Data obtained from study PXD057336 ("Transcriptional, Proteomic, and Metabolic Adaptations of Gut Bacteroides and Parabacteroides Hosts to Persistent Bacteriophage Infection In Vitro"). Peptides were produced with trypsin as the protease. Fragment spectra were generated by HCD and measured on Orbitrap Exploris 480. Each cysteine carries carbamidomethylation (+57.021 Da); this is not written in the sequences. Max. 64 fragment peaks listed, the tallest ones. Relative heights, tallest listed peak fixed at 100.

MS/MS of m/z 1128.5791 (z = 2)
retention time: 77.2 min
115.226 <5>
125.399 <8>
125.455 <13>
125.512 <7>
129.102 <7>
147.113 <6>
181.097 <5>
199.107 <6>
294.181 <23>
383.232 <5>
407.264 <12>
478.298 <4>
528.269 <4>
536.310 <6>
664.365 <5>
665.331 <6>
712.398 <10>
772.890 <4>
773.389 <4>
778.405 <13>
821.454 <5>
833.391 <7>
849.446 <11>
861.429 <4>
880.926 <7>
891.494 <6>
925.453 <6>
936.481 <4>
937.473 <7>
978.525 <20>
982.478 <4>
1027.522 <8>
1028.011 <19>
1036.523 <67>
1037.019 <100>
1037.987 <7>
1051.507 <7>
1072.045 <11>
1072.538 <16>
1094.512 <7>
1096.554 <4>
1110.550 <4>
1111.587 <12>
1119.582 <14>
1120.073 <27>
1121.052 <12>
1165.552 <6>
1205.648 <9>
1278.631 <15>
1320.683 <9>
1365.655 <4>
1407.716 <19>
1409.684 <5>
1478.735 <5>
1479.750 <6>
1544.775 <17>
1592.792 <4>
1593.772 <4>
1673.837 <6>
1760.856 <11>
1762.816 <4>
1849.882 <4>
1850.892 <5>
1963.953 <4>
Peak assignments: 147.113 y1, 294.181 y2, 407.264 y3, 536.310 y4, 664.365 y5, 778.405 y6, 891.494 y7, 978.525 y8, 1205.648 y10, 1320.683 y11, 1407.716 y12, 1544.775 y13, 772.890 y13^2, 1673.837 y14, 1760.856 y15, 880.926 y15^2, 937.473 y16^2, 1036.523 y18^2, 1072.045 y19^2, 383.232 b4, 712.398 b7, 849.446 b8, 936.481 b9, 1051.507 b10, 1165.552 b11, 1278.631 b12, 1365.655 b13, 1478.735 b14, 1592.792 b15, 1849.882 b17, 925.453 b17^2, 129.102 y1-18, 1027.522 y18-18^2, 1028.011 y18-17^2, 478.298 b5-18, 821.454 a8, 1119.582 prec-18^2, 1120.073 prec-17^2, 181.097 internal PT-18, 199.107 internal PT, 528.269 internal PTLSE, 665.331 internal PTLSEH, 773.389 y13^2 M+1, 1037.019 y18^2 M+1, 1072.538 y19^2 M+1, 1479.750 b14 M+1, 1850.892 b17 M+1
Putative peptide: IAPTLSEHSDNISLNQELFK (0.99)
Molecular formula: C99H158N26O34 | Calculated monoisotopic mass: 2255.1434 Da | Matched intensity: 84% | Cleavages seen: 18 of 19